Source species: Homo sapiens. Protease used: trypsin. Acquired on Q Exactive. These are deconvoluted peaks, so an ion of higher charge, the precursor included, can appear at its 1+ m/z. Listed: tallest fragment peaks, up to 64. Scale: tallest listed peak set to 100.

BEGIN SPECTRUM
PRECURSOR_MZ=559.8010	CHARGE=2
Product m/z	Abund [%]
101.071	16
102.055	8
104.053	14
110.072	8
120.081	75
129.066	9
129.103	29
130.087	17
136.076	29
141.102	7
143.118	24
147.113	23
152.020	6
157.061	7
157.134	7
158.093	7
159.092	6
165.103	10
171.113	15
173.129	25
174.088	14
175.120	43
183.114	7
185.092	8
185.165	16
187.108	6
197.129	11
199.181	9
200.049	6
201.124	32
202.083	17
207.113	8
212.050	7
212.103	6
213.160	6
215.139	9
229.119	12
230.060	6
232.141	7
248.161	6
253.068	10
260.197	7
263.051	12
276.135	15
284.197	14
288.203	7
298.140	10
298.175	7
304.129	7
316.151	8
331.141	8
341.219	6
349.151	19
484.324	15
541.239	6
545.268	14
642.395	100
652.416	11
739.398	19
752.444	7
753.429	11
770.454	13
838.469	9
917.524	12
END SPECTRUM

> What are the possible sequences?
NSFQPSLLGR, probability 0.99

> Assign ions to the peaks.
y6 (642.40), immonium F (120.08), y1 (175.12), b3 (349.15), b2 (202.08), immonium Q (101.07), a2 (174.09), int LLG (284.20), y7 (770.45), y8 (917.52), y7-NH3 (753.43), b3-H2O (331.14), y2 (232.14), y1-NH3 (158.09), int PSL (298.18), y7-H2O (752.44)

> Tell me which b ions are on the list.
b2 and b3.

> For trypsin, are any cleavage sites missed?
No site was missed.

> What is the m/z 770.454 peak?
The ion observed at m/z 770.454 is y7. It represents the last 7 residues (QPSLLGR), charge 1+.

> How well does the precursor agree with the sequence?
The error is -0.5 ppm relative to the theoretical m/z of 559.8013.